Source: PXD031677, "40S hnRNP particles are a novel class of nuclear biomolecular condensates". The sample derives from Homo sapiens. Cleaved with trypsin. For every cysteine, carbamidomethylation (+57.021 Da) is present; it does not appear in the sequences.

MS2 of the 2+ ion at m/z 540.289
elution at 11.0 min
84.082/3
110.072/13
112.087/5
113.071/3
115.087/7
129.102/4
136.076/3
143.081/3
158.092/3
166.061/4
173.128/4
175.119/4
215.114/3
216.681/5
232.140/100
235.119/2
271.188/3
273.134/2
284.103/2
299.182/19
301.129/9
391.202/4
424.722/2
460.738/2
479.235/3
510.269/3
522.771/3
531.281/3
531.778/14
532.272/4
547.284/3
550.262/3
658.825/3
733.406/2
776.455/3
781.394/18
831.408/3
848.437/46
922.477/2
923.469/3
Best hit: AARPHSIDGR [secure]
Modified residues: none | Chemical formula: C44H74N18O14 | Calculated mass: 1078.5632 Da | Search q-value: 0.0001 | Protein's organism: Homo sapiens | Termini: one end was not made by the enzyme | Stretches of unproven order: P4-H5, S6-I7
Peaks accounted for:
84.082/3 <none>
110.072/13 <imm H>
112.087/5 <imm R-NH3>
113.071/3 <none>
115.087/7 <a2>
129.102/4 <none>
136.076/3 <none>
143.081/3 <b2>
158.092/3 <y1-NH3>
166.061/4 <none>
173.128/4 <none>
175.119/4 <y1>
215.114/3 <y2-NH3>
216.681/5 <none>
232.140/100 <y2>
235.119/2 <internal PH>
271.188/3 <a3>
273.134/2 <none>
284.103/2 <none>
299.182/19 <b3>
301.129/9 <none>
391.202/4 <y7²⁺>
424.722/2 <b8²⁺>
460.738/2 <y8-NH3²⁺>
479.235/3 <none>
510.269/3 <none>
522.771/3 <none>
531.281/3 <precursor-H2O²⁺>
531.778/14 <precursor-NH3²⁺>
532.272/4 <none>
547.284/3 <y5>
550.262/3 <internal PHSID>
658.825/3 <none>
733.406/2 <b7>
776.455/3 <none>
781.394/18 <y7>
831.408/3 <b8-NH3>
848.437/46 <b8>
922.477/2 <none>
923.469/3 <none>